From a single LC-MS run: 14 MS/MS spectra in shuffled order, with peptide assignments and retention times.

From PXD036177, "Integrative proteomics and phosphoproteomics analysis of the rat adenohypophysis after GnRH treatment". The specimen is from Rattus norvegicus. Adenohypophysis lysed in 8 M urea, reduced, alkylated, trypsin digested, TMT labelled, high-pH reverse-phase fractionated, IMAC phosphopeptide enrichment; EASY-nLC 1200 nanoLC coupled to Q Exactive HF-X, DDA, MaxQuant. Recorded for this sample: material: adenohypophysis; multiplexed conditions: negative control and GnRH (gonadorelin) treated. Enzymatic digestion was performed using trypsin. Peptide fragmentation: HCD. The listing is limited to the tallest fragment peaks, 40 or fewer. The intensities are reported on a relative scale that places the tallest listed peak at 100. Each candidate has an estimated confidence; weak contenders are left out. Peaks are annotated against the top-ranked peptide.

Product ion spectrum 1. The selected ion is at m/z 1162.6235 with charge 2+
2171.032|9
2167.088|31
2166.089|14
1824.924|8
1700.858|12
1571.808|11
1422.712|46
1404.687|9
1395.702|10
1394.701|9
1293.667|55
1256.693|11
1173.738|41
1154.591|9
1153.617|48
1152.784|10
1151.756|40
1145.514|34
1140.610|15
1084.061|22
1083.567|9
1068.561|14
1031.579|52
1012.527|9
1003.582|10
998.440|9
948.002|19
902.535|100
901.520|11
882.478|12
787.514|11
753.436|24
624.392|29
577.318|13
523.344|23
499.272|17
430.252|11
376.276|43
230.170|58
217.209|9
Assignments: {"y1 +K(+229.16)": 376.276, "y2 +F": 523.344, "y3 +T": 624.392, "y4 +E": 753.436, "y5 +E": 882.478, "y6 +W": 1068.561, "y9 +PGA": 1293.667, "y10 +E": 1422.712, "y12++ +K(+229.16)D": 948.002, "y13++ +E": 1012.527, "b2 +(+229.16)-AE": 430.252, "b3 +K(+229.16)": 787.514, "b4 +D": 902.535, "b5 +E": 1031.579, "b8 +PGA": 1256.693, "b10 +WE": 1571.808, "b11 +E": 1700.858, "a5": 1003.582, "parent-H2O++": 1153.617, "intact tag": 230.170}
Best hit: (+229.16)-AEK(+229.16)DEPGAWEETFK(+229.16)
Estimated confidence: very high, 99%
RT (min): 38.9

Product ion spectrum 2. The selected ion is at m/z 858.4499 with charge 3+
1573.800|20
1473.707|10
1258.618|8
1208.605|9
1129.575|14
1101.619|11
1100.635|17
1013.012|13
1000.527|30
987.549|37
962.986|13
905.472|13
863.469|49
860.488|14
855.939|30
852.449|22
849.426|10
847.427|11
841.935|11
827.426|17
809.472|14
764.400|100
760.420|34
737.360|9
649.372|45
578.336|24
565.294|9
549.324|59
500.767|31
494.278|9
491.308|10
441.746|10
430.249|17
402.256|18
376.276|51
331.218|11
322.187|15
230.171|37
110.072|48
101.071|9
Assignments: {"y1 +K(+229.16)": 376.276, "y2 +D": 491.308, "y3 +S": 578.336, "y4 +A": 649.372, "y5 +D": 764.400, "y6 +V": 863.469, "y7 +H": 1000.527, "y7++": 500.767, "y8 +E": 1129.575, "y8++": 565.294, "y9 +E": 1258.618, "y11 +NT": 1473.707, "y11++": 737.360, "y16++": 1013.012, "b1 +(+229.16)-T": 331.218, "b2 +A": 402.256, "b3 +F": 549.324, "b5 +PN": 760.420, "b7 +VQ": 987.549, "b8 +I": 1100.635, "b12": 1573.800, "b13++ +H": 855.939, "b14++ +V": 905.472, "b15++ +D": 962.986, "b13-NH3++": 847.427, "parent-H2O+++": 852.449, "Imm-Q": 101.071, "Imm-H": 110.072, "intact tag": 230.171}
Best hit: (+229.16)-TAFPNVQINTEEHVDASDK(+229.16)
Estimated confidence: very high, 99%
RT (min): 38.0

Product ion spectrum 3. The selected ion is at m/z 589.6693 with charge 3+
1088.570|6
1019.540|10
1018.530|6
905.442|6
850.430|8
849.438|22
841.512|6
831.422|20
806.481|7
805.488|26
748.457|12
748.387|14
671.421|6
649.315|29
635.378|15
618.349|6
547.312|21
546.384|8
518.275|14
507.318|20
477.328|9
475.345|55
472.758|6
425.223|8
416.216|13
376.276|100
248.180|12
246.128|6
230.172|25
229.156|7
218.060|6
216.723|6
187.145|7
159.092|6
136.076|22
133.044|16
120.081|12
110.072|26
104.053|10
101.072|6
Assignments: {"y1 +K(+229.16)": 376.276, "y2 +V": 475.345, "y4 +C(+57.02)L": 748.457, "y5 +G": 805.488, "b3 +(+229.16)-SNS": 518.275, "b4 +M": 649.315, "b5 +V": 748.387, "b6 +T": 849.438, "b8 +LG": 1019.540, "b6-H2O": 831.422, "internal GC(+57.02)": 218.060, "Imm-M": 104.053, "Imm-C(cam)": 133.044, "intact tag": 230.172}
Best hit: (+229.16)-SNSMVTLGC(+57.02)LVK(+229.16)
Estimated confidence: very high, 98%
RT (min): 46.4

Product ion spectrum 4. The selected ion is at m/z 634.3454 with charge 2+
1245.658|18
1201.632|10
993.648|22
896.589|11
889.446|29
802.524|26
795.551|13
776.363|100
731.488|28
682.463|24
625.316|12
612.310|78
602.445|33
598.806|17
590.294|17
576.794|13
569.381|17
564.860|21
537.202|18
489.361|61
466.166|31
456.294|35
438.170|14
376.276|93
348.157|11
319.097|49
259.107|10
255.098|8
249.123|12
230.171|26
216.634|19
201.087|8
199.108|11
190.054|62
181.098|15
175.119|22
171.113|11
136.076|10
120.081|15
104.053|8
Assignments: {"y1 +K(+229.16)": 376.276, "y2 +I": 489.361, "y3 +L": 602.445, "y4 +E": 731.488, "y5 +A": 802.524, "b1 +(+42.01)-M(+15.99)": 190.054, "b2 +E": 319.097, "b3 +F": 466.166, "b4 +A": 537.202, "b2-CH4SO": 255.098, "a3": 438.170, "internal AE": 201.087, "internal EFA": 348.157, "Imm-M": 104.053, "Imm-F": 120.081, "intact tag": 230.171}
Best hit: (+42.01)-M(+15.99)EFAELIK(+229.16)
Estimated confidence: very high, 99%
RT (min): 49.9

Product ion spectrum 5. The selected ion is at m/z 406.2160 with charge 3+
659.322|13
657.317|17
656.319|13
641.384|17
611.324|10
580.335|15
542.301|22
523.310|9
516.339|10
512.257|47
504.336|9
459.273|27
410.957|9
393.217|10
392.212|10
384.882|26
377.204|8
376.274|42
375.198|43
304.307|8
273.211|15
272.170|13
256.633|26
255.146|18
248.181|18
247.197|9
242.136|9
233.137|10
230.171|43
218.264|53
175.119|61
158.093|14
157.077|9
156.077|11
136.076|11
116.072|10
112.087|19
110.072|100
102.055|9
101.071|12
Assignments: {"y1 +R": 175.119, "y3 +AE": 375.198, "y4 +H": 512.257, "y4++": 256.633, "y5 +V": 611.324, "b2 +(+229.16)-TQ": 459.273, "y1-NH3": 158.093, "b4-CH4SO": 641.384, "parent-CH4SO+++": 384.882, "Imm-Q": 101.071, "Imm-E": 102.055, "Imm-H": 110.072, "Imm-R-NH3": 112.087, "intact tag": 230.171}
Best hit: (+229.16)-TQM(+15.99)VHAER
Estimated confidence: very high, 99%
RT (min): 6.9

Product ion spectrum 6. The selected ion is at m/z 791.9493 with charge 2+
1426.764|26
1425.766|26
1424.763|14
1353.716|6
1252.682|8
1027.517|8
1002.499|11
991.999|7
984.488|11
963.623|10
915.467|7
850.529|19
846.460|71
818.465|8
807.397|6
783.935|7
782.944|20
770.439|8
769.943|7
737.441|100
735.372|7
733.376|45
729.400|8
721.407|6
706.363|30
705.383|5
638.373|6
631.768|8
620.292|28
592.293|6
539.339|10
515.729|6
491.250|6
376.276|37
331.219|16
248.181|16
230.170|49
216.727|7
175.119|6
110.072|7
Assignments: {"y1 +K(+229.16)": 376.276, "y2 +Y": 539.339, "y4 +PT": 737.441, "y5 +L": 850.529, "y8 +C(+57.02)EL": 1252.682, "b1 +(+229.16)-T": 331.219, "b2 +C(+57.02)": 491.250, "b3 +E": 620.292, "b4 +L": 733.376, "b5 +L": 846.460, "a3": 592.293, "a4": 705.383, "a5": 818.465, "parent-H2O++": 782.944, "intact tag": 230.170}
Best hit: (+229.16)-TC(+57.02)ELLPTYK(+229.16)
Estimated confidence: very high, 99%
RT (min): 40.1

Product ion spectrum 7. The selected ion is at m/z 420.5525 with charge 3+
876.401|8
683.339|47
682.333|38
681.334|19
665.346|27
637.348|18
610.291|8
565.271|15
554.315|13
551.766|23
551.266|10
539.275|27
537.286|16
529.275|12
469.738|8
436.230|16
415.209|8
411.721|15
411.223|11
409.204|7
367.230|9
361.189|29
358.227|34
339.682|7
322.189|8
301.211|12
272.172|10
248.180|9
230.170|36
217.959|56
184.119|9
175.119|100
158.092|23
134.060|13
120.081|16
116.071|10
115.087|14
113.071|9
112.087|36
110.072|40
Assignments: {"y1 +R": 175.119, "y2 +F": 322.189, "y3 +N": 436.230, "y4 +E": 565.271, "y5++ +R": 361.189, "b1 +(+229.16)-H": 367.230, "b1++": 184.119, "b3 +GD": 539.275, "b6++ +REN": 469.738, "y1-NH3": 158.092, "y7-NH3": 876.401, "b4-NH3++": 339.682, "Imm-H": 110.072, "Imm-R-NH3": 112.087, "Imm-F": 120.081, "intact tag": 230.170}
Best hit: (+229.16)-HGDRENFR
Estimated confidence: very high, 99%
RT (min): 6.1

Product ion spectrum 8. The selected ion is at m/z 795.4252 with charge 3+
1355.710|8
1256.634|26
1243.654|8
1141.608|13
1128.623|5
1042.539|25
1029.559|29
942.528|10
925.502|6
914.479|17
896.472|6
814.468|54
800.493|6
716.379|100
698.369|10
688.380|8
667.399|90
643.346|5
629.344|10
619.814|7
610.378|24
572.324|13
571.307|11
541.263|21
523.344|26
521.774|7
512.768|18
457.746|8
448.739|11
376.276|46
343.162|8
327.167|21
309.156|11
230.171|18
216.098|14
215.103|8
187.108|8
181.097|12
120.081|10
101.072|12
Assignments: {"y1 +K(+229.16)": 376.276, "y2 +F": 523.344, "y3 +S": 610.378, "y4 +G": 667.399, "y5 +F": 814.468, "y6 +Q": 942.528, "y7 +S": 1029.559, "y8 +V": 1128.623, "y9 +D": 1243.654, "b4": 572.324, "b5 +G": 629.344, "b6 +S": 716.379, "b8 +PT": 914.479, "b9 +Q": 1042.539, "b10 +V": 1141.608, "b11 +D": 1256.634, "b12 +V": 1355.710, "y6-NH3": 925.502, "b6-H2O": 698.369, "b8-H2O": 896.472, "a6": 688.380, "internal VS": 187.108, "internal VD": 215.103, "internal SQ": 216.098, "internal PTQ-H2O": 309.156, "internal PTQ": 327.167, "internal QVD": 343.162, "internal PTQVD": 541.263, "Imm-Q": 101.072, "Imm-F": 120.081, "intact tag": 230.171}
Best hit: (+229.16)-LGGDGSPTQVDVSQFGSFK(+229.16)
Estimated confidence: very high, 99%
RT (min): 46.9

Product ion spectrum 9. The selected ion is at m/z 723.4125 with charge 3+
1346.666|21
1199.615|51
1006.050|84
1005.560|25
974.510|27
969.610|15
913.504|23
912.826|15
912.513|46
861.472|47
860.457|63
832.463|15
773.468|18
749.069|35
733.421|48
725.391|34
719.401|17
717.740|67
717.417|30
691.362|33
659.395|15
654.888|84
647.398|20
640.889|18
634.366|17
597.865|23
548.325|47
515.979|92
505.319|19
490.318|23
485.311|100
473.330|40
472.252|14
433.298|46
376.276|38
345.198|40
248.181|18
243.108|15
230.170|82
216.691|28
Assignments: {"y1 +K(+229.16)": 376.276, "y2 +E": 505.319, "y3 +E": 634.366, "y5 +PE": 860.457, "y6 +N": 974.510, "y8 +PQ": 1199.615, "y12++": 912.513, "b1 +(+229.16)-D": 345.198, "b5": 969.610, "b5++": 485.311, "b7++ +PQ": 597.865, "b8++ +N": 654.888, "b11++ +PEE": 832.463, "parent-H2O+++": 717.417, "parent-NH3+++": 717.740, "internal QN": 243.108, "intact tag": 230.170}
Best hit: (+229.16)-DGPLK(+229.16)PQNPEEEK(+229.16)
Estimated confidence: very high, 99%
RT (min): 25.1

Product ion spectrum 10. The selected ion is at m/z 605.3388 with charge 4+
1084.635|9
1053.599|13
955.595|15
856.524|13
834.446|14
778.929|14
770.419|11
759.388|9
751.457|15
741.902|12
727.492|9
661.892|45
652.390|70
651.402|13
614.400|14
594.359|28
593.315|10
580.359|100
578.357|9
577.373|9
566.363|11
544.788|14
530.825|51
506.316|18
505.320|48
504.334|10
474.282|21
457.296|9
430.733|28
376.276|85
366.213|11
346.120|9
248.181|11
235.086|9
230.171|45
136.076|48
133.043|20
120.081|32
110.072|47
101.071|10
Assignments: {"y1 +K(+229.16)": 376.276, "y2 +E": 505.320, "y3 +F": 652.390, "y4 +V": 751.457, "b5++": 474.282, "b6++ +I": 530.825, "b7++ +V": 580.359, "b8++ +Y": 661.892, "b9++ +C(+57.02)": 741.902, "b10++ +G": 770.419, "b11++ +Q": 834.446, "internal C(+57.02)GQ": 346.120, "Imm-Q": 101.071, "Imm-F": 120.081, "Imm-C(cam)": 133.043, "Imm-Y": 136.076, "intact tag": 230.171}
Best hit: (+229.16)-K(+229.16)SSGEIVYC(+57.02)GQVFEK(+229.16)
Estimated confidence: very high, 99%
Likely interfering peptide: (+229.16)-NLHHEVELGVLLGR [z=3] - b2 457.296, b3 594.359, y6 614.400, y8 856.524, y9 955.595, y10 1084.635
RT (min): 37.3

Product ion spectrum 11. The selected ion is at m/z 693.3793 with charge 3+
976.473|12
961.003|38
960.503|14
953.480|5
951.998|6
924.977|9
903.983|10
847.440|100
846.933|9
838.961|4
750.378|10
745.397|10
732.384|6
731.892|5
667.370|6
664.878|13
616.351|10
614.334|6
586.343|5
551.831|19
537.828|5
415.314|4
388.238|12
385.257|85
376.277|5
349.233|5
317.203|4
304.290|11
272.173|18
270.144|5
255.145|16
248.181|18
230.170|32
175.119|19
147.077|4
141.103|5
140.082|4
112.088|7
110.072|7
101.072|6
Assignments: {"y1 +R": 175.119, "y2 +P": 272.173, "y3 +I": 385.257, "y6 +SYD": 750.378, "y8 +PE": 976.473, "y9++ +K(+229.16)": 667.370, "y10++ +E": 731.892, "b1 +(+229.16)-S": 317.203, "b4 +GLE": 616.351, "b5 +E": 745.397, "b6++ +K(+229.16)": 551.831, "b8++ +PE": 664.878, "b11++ +SYD": 847.440, "b12++ +I": 903.983, "y2-NH3": 255.145, "Imm-R-NH3": 112.088, "intact tag": 230.170}
Best hit: (+229.16)-SGLEEK(+229.16)PESYDIPR
Estimated confidence: very high, 99%
RT (min): 31.1

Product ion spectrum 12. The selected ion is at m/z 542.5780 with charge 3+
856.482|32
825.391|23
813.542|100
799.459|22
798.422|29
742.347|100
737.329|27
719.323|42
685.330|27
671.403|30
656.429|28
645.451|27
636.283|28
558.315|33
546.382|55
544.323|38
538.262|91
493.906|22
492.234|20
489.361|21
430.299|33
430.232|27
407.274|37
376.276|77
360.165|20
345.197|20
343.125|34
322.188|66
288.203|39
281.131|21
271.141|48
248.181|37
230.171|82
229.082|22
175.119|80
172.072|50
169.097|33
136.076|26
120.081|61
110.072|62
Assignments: {"y1 +R": 175.119, "y2 +F": 322.188, "y4 +SE": 538.262, "y5 +F": 685.330, "y6 +G": 742.347, "b1 +(+229.16)-D": 345.197, "b2 +M(+15.99)": 492.234, "b4 +SG": 636.283, "b5 +T": 737.329, "y7-CH4SO": 825.391, "b5-H2O": 719.323, "Imm-F": 120.081, "intact tag": 230.171}
Best hit: (+229.16)-DM(+15.99)SGTM(+15.99)GFSEFR
Estimated confidence: very high, 99%
RT (min): 28.2

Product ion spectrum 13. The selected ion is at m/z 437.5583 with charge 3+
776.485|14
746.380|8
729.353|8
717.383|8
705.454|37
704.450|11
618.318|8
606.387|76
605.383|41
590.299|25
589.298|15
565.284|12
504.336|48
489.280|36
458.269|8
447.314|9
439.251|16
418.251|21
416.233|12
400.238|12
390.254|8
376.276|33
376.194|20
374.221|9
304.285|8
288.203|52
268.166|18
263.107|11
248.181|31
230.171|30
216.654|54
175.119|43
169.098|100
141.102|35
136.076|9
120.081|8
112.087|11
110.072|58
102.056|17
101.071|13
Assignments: {"y1 +R": 175.119, "y3 +NS": 376.194, "y4 +L": 489.280, "y5 +E": 618.318, "y6 +Q": 746.380, "b2 +(+229.16)-ST": 418.251, "b3 +M(+15.99)": 565.284, "y6-NH3": 729.353, "b2-H2O": 400.238, "a2": 390.254, "Imm-Q": 101.071, "Imm-E": 102.056, "Imm-R-NH3": 112.087, "intact tag": 230.171}
Best hit: (+229.16)-STM(+15.99)QELNSR
Estimated confidence: very high, 99%
RT (min): 11.1

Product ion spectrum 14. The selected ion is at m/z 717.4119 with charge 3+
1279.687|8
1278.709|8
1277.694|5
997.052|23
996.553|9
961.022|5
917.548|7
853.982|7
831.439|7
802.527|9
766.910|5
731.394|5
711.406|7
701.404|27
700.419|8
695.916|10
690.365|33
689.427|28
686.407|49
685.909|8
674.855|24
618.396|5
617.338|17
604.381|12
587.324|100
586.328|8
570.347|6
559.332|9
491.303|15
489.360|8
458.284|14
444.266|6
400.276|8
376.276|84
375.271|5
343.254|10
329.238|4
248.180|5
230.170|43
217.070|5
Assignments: {"y1 +K(+229.16)": 376.276, "y2 +L": 489.360, "y3 +E": 618.396, "y5 +LA": 802.527, "y6 +D": 917.548, "y11++": 853.982, "b1 +(+229.16)-V": 329.238, "b2 +D": 444.266, "b7++": 617.338, "b8++ +D": 674.855, "b9++ +L": 731.394, "b10++ +A": 766.910, "b11++ +E": 831.439, "parent-H2O+++": 711.406, "intact tag": 230.170}
Best hit: (+229.16)-VDSTK(+229.16)EDDLAELK(+229.16)
Estimated confidence: very high, 99%
RT (min): 38.0